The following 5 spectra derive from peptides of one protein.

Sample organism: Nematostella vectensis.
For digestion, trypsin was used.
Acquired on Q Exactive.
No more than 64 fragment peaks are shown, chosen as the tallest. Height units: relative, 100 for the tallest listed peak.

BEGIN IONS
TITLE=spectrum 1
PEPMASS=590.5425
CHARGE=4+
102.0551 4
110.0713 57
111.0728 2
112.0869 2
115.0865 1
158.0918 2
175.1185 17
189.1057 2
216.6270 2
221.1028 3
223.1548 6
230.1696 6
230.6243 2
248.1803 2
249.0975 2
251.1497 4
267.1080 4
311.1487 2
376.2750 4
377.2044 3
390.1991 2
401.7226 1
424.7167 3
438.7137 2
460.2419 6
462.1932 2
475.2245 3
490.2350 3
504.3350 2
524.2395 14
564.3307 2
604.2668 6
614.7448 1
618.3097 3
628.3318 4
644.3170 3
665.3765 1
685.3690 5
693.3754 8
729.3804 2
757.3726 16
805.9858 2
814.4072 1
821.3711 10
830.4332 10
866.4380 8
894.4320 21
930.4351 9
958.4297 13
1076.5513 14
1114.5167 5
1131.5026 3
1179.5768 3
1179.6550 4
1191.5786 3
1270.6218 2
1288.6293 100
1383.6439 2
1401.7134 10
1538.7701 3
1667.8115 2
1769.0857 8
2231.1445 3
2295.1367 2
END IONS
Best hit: [+229.1629]-M[+15.9949]M[+15.9949]PAEHIPDK[+229.1629]DEQGDR
Certainty: secure, 99%
Close rivals: none close
Peak assignments: [(175.1185, "y1"), (475.2245, "y4"), (604.2668, "y5"), (1076.5513, "y7"), (1191.5786, "y8"), (1288.6293, "y9"), (1401.7134, "y10"), (1538.7701, "y11"), (1667.8115, "y12"), (377.2044, "b1"), (524.2395, "b2"), (821.3711, "b5"), (958.4297, "b6"), (158.0918, "y1-NH3"), (1270.6218, "y9-H2O"), (460.2419, "b2-CH4SO"), (628.3318, "b4-CH4SO"), (757.3726, "b5-CH4SO"), (894.4320, "b6-CH4SO"), (930.4351, "a6"), (223.1548, "int HI-CO"), (249.0975, "int EH-H2O"), (251.1497, "int HI"), (267.1080, "int EH"), (685.3690, "int PDK[+229.1629]D"), (814.4072, "int PDK[+229.1629]DE"), (102.0551, "Imm-E"), (110.0713, "Imm-H"), (112.0869, "Imm-R-NH3"), (230.1696, "cleaved tag"), (111.0728, "Imm-H iso1")]

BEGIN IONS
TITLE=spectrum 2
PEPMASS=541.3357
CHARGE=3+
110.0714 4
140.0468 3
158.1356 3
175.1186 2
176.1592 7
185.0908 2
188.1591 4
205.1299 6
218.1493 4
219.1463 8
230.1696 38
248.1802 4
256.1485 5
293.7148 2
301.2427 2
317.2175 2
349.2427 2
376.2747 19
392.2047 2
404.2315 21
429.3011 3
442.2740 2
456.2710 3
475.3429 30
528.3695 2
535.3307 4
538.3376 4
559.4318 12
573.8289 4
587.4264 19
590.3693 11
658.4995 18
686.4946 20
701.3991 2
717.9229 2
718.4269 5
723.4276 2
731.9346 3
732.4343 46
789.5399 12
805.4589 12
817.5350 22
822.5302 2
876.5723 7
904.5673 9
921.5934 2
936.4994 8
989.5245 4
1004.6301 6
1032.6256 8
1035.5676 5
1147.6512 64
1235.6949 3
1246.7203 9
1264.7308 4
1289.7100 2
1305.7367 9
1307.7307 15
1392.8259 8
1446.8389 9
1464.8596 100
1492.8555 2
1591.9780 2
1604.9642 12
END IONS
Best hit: [+229.1629]-K[+229.1629]VMSQDVK[+229.1629]
Certainty: secure, 99%
Close rivals: none close
Peak assignments: [(376.2747, "y1"), (475.3429, "y2"), (590.3693, "y3"), (718.4269, "y4"), (805.4589, "y5"), (936.4994, "y6"), (1035.5676, "y7"), (587.4264, "b1"), (686.4946, "b2"), (817.5350, "b3"), (904.5673, "b4"), (1032.6256, "b5"), (1147.6512, "b6"), (1246.7203, "b7"), (701.3991, "y4-NH3"), (559.4318, "a1"), (658.4995, "a2"), (789.5399, "a3"), (876.5723, "a4"), (1004.6301, "a5"), (535.3307, "p-H2O³⁺"), (230.1696, "cleaved tag")]

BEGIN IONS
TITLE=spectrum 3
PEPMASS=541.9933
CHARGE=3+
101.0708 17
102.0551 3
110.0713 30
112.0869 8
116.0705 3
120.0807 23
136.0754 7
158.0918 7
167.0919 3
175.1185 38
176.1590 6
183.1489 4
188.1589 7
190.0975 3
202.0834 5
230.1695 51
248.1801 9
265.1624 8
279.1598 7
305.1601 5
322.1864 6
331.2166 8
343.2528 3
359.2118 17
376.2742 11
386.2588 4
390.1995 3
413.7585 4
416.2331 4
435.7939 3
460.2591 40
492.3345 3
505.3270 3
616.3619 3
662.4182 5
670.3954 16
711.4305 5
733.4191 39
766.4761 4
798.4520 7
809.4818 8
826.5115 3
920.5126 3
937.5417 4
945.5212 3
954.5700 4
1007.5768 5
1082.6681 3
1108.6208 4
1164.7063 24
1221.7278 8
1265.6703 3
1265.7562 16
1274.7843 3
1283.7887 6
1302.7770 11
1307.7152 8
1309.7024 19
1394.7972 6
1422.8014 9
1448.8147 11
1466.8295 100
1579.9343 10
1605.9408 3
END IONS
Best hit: [+229.1629]-ETPLQFK[+229.1629]FR
Certainty: secure, 99%
Close rivals: none close
Peak assignments: [(175.1185, "y1"), (322.1864, "y2"), (826.5115, "y4"), (413.7585, "y4²⁺"), (954.5700, "y5"), (1164.7063, "y7"), (1265.7562, "y8"), (359.2118, "b1"), (460.2591, "b2"), (670.3954, "b4"), (798.4520, "b5"), (945.5212, "b6"), (1302.7770, "b7"), (158.0918, "y1-NH3"), (305.1601, "y2-NH3"), (662.4182, "y3-NH3"), (809.4818, "y4-NH3"), (937.5417, "y5-NH3"), (331.2166, "a1"), (1274.7843, "a7"), (101.0708, "Imm-Q"), (102.0551, "Imm-E"), (112.0869, "Imm-R-NH3"), (120.0807, "Imm-F"), (230.1695, "cleaved tag")]

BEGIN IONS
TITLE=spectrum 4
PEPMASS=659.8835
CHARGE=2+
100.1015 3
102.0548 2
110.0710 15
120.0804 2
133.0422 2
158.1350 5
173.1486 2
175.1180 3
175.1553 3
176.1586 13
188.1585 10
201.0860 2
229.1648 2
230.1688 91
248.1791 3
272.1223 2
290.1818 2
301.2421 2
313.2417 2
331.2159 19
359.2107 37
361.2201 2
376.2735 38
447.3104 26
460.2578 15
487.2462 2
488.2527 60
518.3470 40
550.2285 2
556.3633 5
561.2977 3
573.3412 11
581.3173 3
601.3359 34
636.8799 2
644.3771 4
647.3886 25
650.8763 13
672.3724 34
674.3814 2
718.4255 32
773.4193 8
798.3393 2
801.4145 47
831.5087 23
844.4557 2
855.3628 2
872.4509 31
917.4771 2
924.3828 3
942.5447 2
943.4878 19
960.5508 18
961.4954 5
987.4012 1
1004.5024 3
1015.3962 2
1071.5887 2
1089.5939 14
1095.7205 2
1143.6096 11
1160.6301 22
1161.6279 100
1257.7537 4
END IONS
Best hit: [+229.1629]-EELAEAAK[+229.1629]
Certainty: secure, 99%
Close rivals: none close
Peak assignments: [(376.2735, "y1"), (447.3104, "y2"), (518.3470, "y3"), (647.3886, "y4"), (718.4255, "y5"), (831.5087, "y6"), (960.5508, "y7"), (359.2107, "b1"), (488.2527, "b2"), (601.3359, "b3"), (672.3724, "b4"), (801.4145, "b5"), (872.4509, "b6"), (943.4878, "b7"), (942.5447, "y7-H2O"), (331.2159, "a1"), (460.2578, "a2"), (573.3412, "a3"), (644.3771, "a4"), (773.4193, "a5"), (844.4557, "a6"), (650.8763, "p-H2O²⁺"), (201.0860, "int AE"), (272.1223, "int AEA"), (102.0548, "Imm-E"), (230.1688, "cleaved tag")]

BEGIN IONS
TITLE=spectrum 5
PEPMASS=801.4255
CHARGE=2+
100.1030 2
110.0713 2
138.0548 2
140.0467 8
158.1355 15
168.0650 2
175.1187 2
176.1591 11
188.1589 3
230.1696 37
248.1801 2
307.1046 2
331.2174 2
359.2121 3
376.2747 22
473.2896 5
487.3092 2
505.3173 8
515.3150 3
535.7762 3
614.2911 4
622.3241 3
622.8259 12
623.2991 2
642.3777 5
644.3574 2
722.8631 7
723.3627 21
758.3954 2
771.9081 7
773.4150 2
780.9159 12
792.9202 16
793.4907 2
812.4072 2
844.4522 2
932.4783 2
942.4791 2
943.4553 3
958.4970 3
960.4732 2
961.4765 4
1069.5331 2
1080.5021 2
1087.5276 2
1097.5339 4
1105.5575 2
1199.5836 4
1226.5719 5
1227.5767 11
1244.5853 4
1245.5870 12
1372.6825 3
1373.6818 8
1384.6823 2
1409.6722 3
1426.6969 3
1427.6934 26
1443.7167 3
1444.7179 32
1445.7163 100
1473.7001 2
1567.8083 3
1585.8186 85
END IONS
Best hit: [+229.1629]-ERENAMHEK[+229.1629]
Certainty: secure, 99%
Close rivals: none close
Peak assignments: [(376.2747, "y1"), (505.3173, "y2"), (642.3777, "y3"), (773.4150, "y4"), (844.4522, "y5"), (958.4970, "y6"), (1087.5276, "y7"), (622.3241, "y8²⁺"), (359.2121, "b1"), (515.3150, "b2"), (644.3574, "b3"), (758.3954, "b4"), (960.4732, "b6"), (1097.5339, "b7"), (1226.5719, "b8"), (487.3092, "y2-H2O"), (1069.5331, "y7-H2O"), (812.4072, "b5-NH3"), (943.4553, "b6-NH3"), (1080.5021, "b7-NH3"), (331.2174, "a1"), (932.4783, "a6"), (792.9202, "p-NH3²⁺"), (110.0713, "Imm-H"), (230.1696, "cleaved tag")]

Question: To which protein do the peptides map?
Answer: FERM domain-containing protein (NEMVEDRAFT_v1g247943, A7SXF9).

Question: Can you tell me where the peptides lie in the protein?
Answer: KVMSQDVK (68-75), ETPLQFKFR (77-85), ERENAMHEK (408-416), EELAEAAK (417-424), MMPAEHIPDKDEQGDR (484-499).

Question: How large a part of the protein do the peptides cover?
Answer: Coverage: 50 of 581 residues, 9%.